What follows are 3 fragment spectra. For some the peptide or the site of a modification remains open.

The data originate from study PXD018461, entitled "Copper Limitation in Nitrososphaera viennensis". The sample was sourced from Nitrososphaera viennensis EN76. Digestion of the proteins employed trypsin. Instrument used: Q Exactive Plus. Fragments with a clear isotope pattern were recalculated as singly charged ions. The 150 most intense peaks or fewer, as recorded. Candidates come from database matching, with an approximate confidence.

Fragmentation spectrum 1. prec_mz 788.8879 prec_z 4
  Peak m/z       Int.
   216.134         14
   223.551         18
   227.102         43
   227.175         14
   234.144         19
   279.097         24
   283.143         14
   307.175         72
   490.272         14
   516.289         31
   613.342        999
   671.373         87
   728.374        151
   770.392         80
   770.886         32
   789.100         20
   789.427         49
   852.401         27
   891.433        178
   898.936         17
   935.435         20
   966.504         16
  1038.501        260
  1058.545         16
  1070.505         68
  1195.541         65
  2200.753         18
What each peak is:
a2 216.134
b2-NH3 227.102
int(YD) 279.097
b3-H2O 283.143
y6^2 307.175
y5 516.289
y6 613.342
b6 671.373
y7 728.374
b15^2 770.392
y8 891.433
y9 1038.501
Best candidate: KDGKEIPIQTEGGDAYGGQGLFYDPGGNLR
Probability: 60%

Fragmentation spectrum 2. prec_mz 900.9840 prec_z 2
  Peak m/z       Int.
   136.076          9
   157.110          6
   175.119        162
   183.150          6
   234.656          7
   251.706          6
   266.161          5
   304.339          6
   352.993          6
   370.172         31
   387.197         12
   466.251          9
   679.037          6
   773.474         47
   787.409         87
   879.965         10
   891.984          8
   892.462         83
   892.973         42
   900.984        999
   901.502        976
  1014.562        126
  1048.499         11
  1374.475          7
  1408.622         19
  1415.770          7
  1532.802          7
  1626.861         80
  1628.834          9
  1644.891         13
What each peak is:
y1-H2O 157.110
y1 175.119
y3-NH3 370.172
y3 387.197
b7 787.409
precursor-H2O^2 891.984
precursor-NH3^2 892.462
precursor^2 900.984
y9 1014.562
b15 1626.861
y15 1644.891
Best candidate: RLASFPDNVSITLPDR
Probability: 90%
Intensity explained: 57%; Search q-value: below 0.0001; Order taken from the database: L2-D7, N8-L13, P14-D15

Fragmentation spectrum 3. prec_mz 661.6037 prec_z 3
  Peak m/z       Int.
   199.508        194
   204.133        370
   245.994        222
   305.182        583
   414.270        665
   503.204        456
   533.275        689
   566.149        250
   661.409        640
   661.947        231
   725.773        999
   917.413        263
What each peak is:
y2 204.133
y3 305.182
b4 503.204
y5 533.275
b12^2 725.773
Best candidate: RGEC(+57.02)PC(+57.02)HGSMYDPMTGK
Probability: 90%
Intensity explained: 56%; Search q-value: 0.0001; Order taken from the database: R1-C4, P5-D12, P13-M14, G16-K17